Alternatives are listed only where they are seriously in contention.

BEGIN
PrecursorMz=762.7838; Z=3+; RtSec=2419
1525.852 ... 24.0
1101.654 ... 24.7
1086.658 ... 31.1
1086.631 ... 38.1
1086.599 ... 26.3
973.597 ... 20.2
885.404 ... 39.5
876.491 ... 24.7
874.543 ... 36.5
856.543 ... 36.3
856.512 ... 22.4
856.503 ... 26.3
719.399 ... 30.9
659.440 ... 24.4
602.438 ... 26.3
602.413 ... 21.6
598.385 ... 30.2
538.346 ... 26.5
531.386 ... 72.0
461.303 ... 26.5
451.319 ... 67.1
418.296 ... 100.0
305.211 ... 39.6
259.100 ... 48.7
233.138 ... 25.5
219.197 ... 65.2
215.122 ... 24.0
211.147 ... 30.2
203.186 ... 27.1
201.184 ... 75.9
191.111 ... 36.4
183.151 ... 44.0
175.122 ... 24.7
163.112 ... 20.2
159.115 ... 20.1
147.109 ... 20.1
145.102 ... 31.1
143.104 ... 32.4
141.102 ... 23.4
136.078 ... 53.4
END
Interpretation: (+304.21)-LIAGQSVQVPIYDFK(+304.21) - 99%
PTMs: an iTRAQ 8-plex tag on the N-terminus and an iTRAQ 8-plex tag on K15
Molecular formula: C93[13C]14H172N24[15N]2O28
Calculated monoisotopic mass: 2285.3245 Da
Intensity explained: 40%
Cleavages seen: 11 of 14
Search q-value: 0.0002
Observed mass: 2285.330 Da
Stretches of unproven order: Q5-S6, P10-I11, Y12-D13
Matched peaks: imm(Y) 136.078, whole tag 305.211, b1+ 418.296, y1+ 451.319, b2+ 531.386, y2+ 598.385, b3+ 602.413, b4+ 659.440, b6-H2O+ 856.512, b6+ 874.543, y4+ 876.491, b7+ 973.597, y6+ 1086.599, b8+ 1101.654

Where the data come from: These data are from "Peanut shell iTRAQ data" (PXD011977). organism=Arachis hypogaea. Conditions of this sample: run type: fraction series; material: shell; extract: high-pH reversed-phase peptide fraction; itraq channels: mixed treatment conditions. Protein digestion was performed with trypsin. Spectra from TripleTOF 5600.